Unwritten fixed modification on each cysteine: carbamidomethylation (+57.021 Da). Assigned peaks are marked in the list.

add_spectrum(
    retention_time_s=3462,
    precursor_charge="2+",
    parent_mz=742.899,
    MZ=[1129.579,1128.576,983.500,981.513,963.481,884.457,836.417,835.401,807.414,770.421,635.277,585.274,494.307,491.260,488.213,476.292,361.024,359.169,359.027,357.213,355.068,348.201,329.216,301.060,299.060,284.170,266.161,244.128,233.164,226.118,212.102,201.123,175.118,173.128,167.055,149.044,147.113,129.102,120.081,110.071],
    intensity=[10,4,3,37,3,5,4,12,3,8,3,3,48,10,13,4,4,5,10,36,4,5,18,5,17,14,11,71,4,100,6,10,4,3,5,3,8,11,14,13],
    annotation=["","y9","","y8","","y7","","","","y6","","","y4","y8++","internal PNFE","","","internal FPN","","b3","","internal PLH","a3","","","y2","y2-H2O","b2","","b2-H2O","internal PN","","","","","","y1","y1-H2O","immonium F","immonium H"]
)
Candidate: (carb)-SLIFPNFEPLHK [confident, 99%]
Mods: carbamylation on the N-terminus | Molecular formula: C71H105N17O18 | Share of listed intensity explained: 79% | Cleavages seen: 8 of 11 | Protein's organism: Homo sapiens | Precursor neutral mass: 1483.783 Da

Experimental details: The sample comes from Homo sapiens. Recorded for this sample: material: lung tissue; clinical group: lung squamous cell carcinoma tumor; method: label-free LC-MS/MS, Q Exactive, basic reversed-phase fractionation; fraction: bRPLC fraction 12. Digest: trypsin. Fragmentation = HCD.